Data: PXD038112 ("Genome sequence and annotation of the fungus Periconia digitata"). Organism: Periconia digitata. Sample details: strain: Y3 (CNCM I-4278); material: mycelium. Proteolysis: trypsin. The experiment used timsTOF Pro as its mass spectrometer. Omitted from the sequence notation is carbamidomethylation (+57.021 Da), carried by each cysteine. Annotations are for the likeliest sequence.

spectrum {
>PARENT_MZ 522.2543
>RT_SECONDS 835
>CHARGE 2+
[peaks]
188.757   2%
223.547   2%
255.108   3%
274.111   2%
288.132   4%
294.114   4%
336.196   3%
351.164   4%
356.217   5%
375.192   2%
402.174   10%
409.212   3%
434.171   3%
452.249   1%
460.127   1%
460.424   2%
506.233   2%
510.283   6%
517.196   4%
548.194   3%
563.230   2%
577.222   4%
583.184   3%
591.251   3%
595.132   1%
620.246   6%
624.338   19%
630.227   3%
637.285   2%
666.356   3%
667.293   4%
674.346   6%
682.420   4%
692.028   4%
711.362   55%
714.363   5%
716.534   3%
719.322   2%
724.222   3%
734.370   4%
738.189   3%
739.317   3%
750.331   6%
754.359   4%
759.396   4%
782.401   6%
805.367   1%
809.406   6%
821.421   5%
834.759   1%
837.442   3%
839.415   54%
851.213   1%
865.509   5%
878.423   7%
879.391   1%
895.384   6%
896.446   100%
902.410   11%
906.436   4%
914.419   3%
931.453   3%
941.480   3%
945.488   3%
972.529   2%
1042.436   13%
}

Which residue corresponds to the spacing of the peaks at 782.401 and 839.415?
The gap equals 57.014 and corresponds to glycine (G), which has a residue mass of 57.021.

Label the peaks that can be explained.
- y4, 510.28
- y6 +GG, 624.34
- y7 +S, 711.36
- y8 +A, 782.40
- y9 +G, 839.42
- y10 +G, 896.45
- y9-H2O, 821.42
- y10-H2O, 878.42
- b5-H2O, 402.17
- b10-H2O, 879.39

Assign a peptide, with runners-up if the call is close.
FGGASGGSYIK (confidence 90%) or FGGASAFTGTK (confidence 5%)
Another sequence also explains some of the peaks.

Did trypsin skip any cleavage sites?
Missed cleavages: none.

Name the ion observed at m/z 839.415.
That peak, m/z 839.415, is y9: the last 9 residues (GASGGSYIK), charge 1+.

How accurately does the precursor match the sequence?
We calculate m/z 522.2615, so the error is -13.7 ppm.